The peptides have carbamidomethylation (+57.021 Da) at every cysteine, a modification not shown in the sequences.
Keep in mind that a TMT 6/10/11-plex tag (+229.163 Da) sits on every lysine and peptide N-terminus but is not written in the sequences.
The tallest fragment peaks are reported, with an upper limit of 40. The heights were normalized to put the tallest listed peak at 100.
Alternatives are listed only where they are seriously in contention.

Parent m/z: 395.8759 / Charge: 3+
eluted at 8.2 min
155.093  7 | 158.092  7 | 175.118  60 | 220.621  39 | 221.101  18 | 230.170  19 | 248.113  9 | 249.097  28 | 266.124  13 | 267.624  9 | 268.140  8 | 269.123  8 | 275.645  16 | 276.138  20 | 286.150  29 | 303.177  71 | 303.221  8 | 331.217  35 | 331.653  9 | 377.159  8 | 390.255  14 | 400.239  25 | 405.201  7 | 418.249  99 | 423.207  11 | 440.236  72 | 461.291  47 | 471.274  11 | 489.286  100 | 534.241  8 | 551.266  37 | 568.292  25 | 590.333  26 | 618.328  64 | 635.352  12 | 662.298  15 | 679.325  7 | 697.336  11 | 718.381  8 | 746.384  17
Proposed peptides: {"TSAEQHQR": 0.99}
Modifications: only the fixed ones
Chemical formula: C45[13C]4H81N16[15N]O17
Precursor error: -3.6 ppm
Explained intensity: 84%
Cleavages seen: 7 of 7
Order not fixed by the main ion series: none
Annotated peaks:
155.093  7 <unassigned> | 158.092  7 <y(1)-NH3> | 175.118  60 <y(1)> | 220.621  39 <y(3)²⁺> | 221.101  18 <unassigned> | 230.170  19 <tag ion> | 248.113  9 <unassigned> | 249.097  28 <unassigned> | 266.124  13 <QH internal> | 267.624  9 <unassigned> | 268.140  8 <unassigned> | 269.123  8 <unassigned> | 275.645  16 <unassigned> | 276.138  20 <y(4)-NH3²⁺> | 286.150  29 <y(2)-NH3> | 303.177  71 <y(2)> | 303.221  8 <a(1)> | 331.217  35 <b(1)> | 331.653  9 <unassigned> | 377.159  8 <unassigned> | 390.255  14 <a(2)> | 400.239  25 <b(2)-H2O> | 405.201  7 <unassigned> | 418.249  99 <b(2)> | 423.207  11 <y(3)-NH3> | 440.236  72 <y(3)> | 461.291  47 <a(3)> | 471.274  11 <b(3)-H2O> | 489.286  100 <b(3)> | 534.241  8 <unassigned> | 551.266  37 <y(4)-NH3> | 568.292  25 <y(4)> | 590.333  26 <a(4)> | 618.328  64 <b(4)> | 635.352  12 <unassigned> | 662.298  15 <unassigned> | 679.325  7 <y(5)-H2O> | 697.336  11 <y(5)> | 718.381  8 <unassigned> | 746.384  17 <b(5)>

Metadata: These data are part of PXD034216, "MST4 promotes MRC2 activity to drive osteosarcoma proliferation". Material from Homo sapiens was analysed. Sample details: strain: SaOS-2; material: osteosarcoma cells; tmt mix: MST4 overexpression and empty vector control, three replicates each. The sample was digested using trypsin. Acquisition: HCD on Orbitrap Fusion.